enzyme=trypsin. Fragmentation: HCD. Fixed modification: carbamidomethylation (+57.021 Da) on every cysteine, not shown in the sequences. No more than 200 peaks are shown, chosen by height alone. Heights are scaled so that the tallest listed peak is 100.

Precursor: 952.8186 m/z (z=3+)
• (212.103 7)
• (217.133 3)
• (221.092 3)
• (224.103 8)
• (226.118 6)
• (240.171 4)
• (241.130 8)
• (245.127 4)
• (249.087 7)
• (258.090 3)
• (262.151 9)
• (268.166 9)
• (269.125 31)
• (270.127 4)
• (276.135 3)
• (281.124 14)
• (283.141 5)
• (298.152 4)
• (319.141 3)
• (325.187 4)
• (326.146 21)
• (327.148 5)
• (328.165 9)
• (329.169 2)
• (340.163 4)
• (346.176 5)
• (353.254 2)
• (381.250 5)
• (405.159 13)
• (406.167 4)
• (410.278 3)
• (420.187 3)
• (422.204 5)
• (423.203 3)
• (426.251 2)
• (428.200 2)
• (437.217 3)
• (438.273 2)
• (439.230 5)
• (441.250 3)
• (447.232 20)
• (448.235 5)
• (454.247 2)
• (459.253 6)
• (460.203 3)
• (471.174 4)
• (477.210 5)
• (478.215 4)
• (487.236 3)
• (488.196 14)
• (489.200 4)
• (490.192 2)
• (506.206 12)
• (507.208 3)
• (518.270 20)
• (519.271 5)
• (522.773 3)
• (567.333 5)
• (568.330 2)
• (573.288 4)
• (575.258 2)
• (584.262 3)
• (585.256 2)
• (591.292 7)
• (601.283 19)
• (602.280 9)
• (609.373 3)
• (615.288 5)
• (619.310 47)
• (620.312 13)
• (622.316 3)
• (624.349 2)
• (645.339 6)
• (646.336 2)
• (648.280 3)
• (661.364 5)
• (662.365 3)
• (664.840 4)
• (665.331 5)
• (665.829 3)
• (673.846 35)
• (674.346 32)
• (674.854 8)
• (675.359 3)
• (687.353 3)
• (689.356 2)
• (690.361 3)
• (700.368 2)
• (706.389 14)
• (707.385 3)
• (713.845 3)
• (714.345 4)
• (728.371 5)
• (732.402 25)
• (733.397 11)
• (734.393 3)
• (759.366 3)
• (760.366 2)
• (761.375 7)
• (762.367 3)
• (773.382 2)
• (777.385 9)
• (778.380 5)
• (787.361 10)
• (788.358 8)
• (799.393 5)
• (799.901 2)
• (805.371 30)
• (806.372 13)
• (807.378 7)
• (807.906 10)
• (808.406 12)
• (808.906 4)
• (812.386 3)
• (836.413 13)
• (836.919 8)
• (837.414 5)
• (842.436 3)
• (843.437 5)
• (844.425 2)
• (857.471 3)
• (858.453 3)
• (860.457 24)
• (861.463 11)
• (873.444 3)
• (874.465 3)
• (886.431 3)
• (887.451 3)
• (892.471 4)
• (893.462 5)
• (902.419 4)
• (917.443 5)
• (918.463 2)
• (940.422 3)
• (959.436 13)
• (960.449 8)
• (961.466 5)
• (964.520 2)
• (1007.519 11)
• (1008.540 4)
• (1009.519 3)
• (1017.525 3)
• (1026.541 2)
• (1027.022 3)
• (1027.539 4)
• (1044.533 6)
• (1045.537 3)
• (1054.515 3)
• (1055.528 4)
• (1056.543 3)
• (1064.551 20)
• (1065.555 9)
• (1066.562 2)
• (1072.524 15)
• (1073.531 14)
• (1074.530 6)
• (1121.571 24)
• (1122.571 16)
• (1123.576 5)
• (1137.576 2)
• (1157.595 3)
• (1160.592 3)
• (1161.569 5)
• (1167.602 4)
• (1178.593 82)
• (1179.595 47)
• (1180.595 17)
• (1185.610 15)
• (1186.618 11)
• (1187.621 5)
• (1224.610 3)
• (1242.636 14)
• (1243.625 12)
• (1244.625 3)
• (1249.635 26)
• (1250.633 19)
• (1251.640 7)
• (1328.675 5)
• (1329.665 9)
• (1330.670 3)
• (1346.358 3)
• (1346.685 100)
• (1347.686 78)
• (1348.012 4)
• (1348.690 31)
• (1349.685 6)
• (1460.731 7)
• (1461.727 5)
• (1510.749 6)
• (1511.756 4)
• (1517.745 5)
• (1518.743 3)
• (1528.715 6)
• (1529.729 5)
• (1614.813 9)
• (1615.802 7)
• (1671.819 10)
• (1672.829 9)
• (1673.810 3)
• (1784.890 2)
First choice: CPFTIWPGILGPGNPAGGGFQLTAGQSR 99%
Mods: only the fixed ones
Theoretical neutral mass: 2855.4177 Da
Mass error: +5.7 ppm
Matched intensity: 78%
Bond coverage: 23 of 27
Fragment ions: 262.151 is y2; 447.232 is y4; 518.270 is y5; 619.310 is y6; 732.402 is y7; 860.457 is y8; 1007.519 is y9; 1064.551 is y10; 1121.571 is y11; 1178.593 is y12; 1249.635 is y13; 1346.685 is y14; 673.846 is y14++; 1460.731 is y15; 1517.745 is y16; 759.366 is y16++; 1614.813 is y17; 807.906 is y17++; 1671.819 is y18; 836.413 is y18++; 1784.890 is y19; 1026.541 is y22++; 258.090 is b2; 405.159 is b3; 506.206 is b4; 805.371 is b6; 902.419 is b7; 959.436 is b8; 1072.524 is b9; 1185.610 is b10; 1242.636 is b11; 1510.749 is b14; 245.127 is y2-NH3; 842.436 is y8-H2O; 843.437 is y8-NH3; 1160.592 is y12-H2O; 1161.569 is y12-NH3; 1328.675 is y14-H2O; 1329.665 is y14-NH3; 664.840 is y14-H2O++; 665.331 is y14-NH3++; 799.393 is y17-NH3++; 1017.525 is y22-H2O++; 488.196 is b4-H2O; 601.283 is b5-H2O; 787.361 is b6-H2O; 1054.515 is b9-H2O; 1167.602 is b10-H2O; 1224.610 is b11-H2O; 478.215 is a4; 1044.533 is a9; 212.103 is NP internal; 226.118 is PAG internal; 268.166 is PGI internal; 269.125 is PGN internal; 276.135 is FQ internal; 283.141 is NPA internal; 319.141 is GGGF internal; 325.187 is LGPG internal; 326.146 is GPGN internal; 328.165 is PFT-H2O internal; 340.163 is GNPA internal; 346.176 is PFT internal; 381.250 is PGIL internal; 437.217 is PGNPA internal; 438.273 is PGILG internal; 454.247 is IWPG internal; 645.339 is PFTIW internal; 270.127 is PGN internal M+1; 327.148 is GPGN internal M+1; 329.169 is PFT-H2O internal M+1; 406.167 is b3 M+1; 448.235 is y4 M+1; 489.200 is b4-H2O M+1; 507.208 is b4 M+1; 519.271 is y5 M+1; 620.312 is y6 M+1; 646.336 is PFTIW internal M+1; 665.829 is y14-NH3++ M+1; 674.346 is y14++ M+1; 674.854 is y14++ M+2; 675.359 is y14++ M+3; 788.358 is b6-H2O M+1; 799.901 is y17-NH3++ M+1; 806.372 is b6 M+1; 807.378 is b6 M+2; 808.406 is y17++ M+1; 808.906 is y17++ M+2; 836.919 is y18++ M+1; 837.414 is y18++ M+2; 861.463 is y8 M+1; 1045.537 is a9 M+1; 1065.555 is y10 M+1; 1066.562 is y10 M+2; 1073.531 is b9 M+1; 1074.530 is b9 M+2; 1122.571 is y11 M+1; 1123.576 is y11 M+2; 1179.595 is y12 M+1; 1180.595 is y12 M+2; 1186.618 is b10 M+1; 1187.621 is b10 M+2; 1250.633 is y13 M+1; 1251.640 is y13 M+2; 1330.670 is y14-NH3 M+1; 1347.686 is y14 M+1; 1348.690 is y14 M+2; 1349.685 is y14 M+3; 1461.727 is y15 M+1; 1511.756 is b14 M+1; 1518.743 is y16 M+1; 1672.829 is y18 M+1